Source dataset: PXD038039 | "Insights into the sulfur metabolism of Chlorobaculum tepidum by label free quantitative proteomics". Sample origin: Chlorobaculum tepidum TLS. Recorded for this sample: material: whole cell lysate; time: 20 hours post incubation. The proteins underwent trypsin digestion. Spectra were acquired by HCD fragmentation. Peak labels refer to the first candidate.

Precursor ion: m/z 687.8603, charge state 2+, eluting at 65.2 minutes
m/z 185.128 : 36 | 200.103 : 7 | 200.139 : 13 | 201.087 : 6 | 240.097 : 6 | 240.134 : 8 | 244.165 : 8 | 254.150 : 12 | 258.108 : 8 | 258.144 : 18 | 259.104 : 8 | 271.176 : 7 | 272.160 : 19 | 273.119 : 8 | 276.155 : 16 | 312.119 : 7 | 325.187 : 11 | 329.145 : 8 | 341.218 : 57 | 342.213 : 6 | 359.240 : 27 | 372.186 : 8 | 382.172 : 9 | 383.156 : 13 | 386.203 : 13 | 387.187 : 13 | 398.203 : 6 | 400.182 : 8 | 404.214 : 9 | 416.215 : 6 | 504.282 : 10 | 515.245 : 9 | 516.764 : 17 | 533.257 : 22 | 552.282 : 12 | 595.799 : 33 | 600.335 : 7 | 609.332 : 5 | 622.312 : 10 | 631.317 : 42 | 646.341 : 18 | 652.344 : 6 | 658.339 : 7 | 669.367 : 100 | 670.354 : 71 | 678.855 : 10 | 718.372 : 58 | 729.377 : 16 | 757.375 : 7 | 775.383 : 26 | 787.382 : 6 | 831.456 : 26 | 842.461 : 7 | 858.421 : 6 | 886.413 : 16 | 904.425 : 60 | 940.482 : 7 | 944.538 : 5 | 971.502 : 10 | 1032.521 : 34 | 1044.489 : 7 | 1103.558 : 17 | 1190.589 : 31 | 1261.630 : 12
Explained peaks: 276.16: y2; 404.21: y3; 533.26: y4; 646.34: y5; 775.38: y6; 904.43: y7; 1032.52: y8; 516.76: y8^2+; 1103.56: y9; 552.28: y9^2+; 1190.59: y10; 595.80: y10^2+; 1261.63: y11; 631.32: y11^2+; 185.13: b2; 272.16: b3; 600.34: b6; 729.38: b7; 842.46: b8; 971.50: b9; 258.14: y2-18; 386.20: y3-18; 387.19: y3-17; 515.25: y4-18; 757.38: y6-18; 886.41: y7-18; 622.31: y11-18^2+; 254.15: b3-18; 325.19: b4-18; 244.17: a3; 678.86: p-18^2+; 200.14: internal AK; 240.10: internal EQ-18; 258.11: internal EQ; 416.22: internal SAKE
Candidate peptides:
- IASAKEEIEQEK, probability 0.99
Modified residues: none | Error: +1.6 ppm | Intensity explained: 54% | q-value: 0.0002 | Source protein: ATP synthase subunit b (atpF, Q8KGE9) | Precursor neutral mass: 1373.706 Da | Specificity: one end was not made by the enzyme | Order taken from the database: E11-K12